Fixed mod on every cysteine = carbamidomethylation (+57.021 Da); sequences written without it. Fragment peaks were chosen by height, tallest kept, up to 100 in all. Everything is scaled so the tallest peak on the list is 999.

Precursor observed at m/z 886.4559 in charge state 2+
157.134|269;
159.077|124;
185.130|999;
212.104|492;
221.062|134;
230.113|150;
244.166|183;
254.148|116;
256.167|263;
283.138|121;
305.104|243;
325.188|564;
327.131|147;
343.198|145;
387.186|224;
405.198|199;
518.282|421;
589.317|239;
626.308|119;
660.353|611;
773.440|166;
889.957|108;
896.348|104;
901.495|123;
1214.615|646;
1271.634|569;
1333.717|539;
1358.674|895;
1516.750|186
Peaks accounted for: 185.130 b2, 1358.674 y13, 1214.615 y11, 660.353 y6, 1271.634 y12, 325.188 b4-H2O, 212.104 internal AAS-H2O, 518.282 y4, 157.134 a2, 256.167 b3, 589.317 y5, 387.186 y3-H2O, 405.198 y3, 1516.750 y15, 773.440 y7, 230.113 internal AAS, 343.198 b4, 159.077 internal AS, 901.495 y8
Match: LAASASGPSEQIAALEEK [0.99]
Elemental formula: C75H126N20O29 | Mass error: -1.5 ppm | Explained intensity: 80% | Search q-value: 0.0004 | From protein: M protein repeat protein (SMACR_04017, A0A8S8ZKF5) | Taxon: Sordaria macrospora | Order not fixed by the main ion series: L1-A2, P8-E10, E16-K18

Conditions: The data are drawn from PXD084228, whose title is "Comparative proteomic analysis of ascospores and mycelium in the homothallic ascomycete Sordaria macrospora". The specimen is from Sordaria macrospora. Sample details: genotype: wild type; medium: SWG medium. The protease used was trypsin. Instrument = Q Exactive HF; fragmentation = HCD.